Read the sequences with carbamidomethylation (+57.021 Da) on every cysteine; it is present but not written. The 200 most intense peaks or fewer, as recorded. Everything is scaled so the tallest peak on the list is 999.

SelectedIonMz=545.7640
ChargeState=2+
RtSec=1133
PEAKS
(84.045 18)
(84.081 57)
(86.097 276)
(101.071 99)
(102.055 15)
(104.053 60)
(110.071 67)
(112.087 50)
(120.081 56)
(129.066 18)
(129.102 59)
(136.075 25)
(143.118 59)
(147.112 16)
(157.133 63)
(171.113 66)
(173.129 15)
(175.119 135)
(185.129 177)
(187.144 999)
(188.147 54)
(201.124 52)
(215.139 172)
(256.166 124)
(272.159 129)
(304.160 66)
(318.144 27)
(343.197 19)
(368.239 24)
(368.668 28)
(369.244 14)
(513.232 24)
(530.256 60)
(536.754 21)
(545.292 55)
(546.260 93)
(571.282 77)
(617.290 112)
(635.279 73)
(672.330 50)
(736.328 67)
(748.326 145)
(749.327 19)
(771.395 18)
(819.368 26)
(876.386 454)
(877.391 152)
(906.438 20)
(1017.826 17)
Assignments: [(175.12, "y1"), (304.16, "y2"), (530.26, "y4"), (617.29, "y5"), (748.33, "y6"), (819.37, "y7"), (876.39, "y8"), (215.14, "b2"), (272.16, "b3"), (343.20, "b4"), (513.23, "y4-NH3"), (187.14, "a2"), (536.75, "precursor-H2O²⁺"), (101.07, "int GA-CO"), (129.07, "int GA"), (143.12, "int LG-CO"), (171.11, "int LG"), (84.05, "imm E-H2O"), (86.10, "imm L/I"), (102.06, "imm E"), (104.05, "imm M"), (112.09, "imm R-NH3"), (188.15, "a2 M+1"), (749.33, "y6 M+1"), (877.39, "y8 M+1")]
Putative IDs: {"TLGAMSPEER": "99%"}
Modified residues: none; Explained intensity: 72%; Bonds covered: 7 of 9; Protein match: Phenylalanine--tRNA ligase alpha subunit (pheS, B8H307); Measured neutral mass: 1089.513 Da; Order not shown by the fragments: T1-L2, P7-E8
Looks chimeric with: LAAVTPDM[Oxidation]TR (2+), giving b2 185.13, b3 256.17, y5 635.28, y6 736.33, y8 906.44

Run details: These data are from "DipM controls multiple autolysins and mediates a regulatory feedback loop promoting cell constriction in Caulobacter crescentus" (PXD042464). Organism: Caulobacter vibrioides. The sample: strain: NA1000 derivative; material: cells; extract: anti-FLAG co-immunoprecipitation after formaldehyde crosslinking. The sample was digested using trypsin. Setup: Q Exactive Plus, HCD.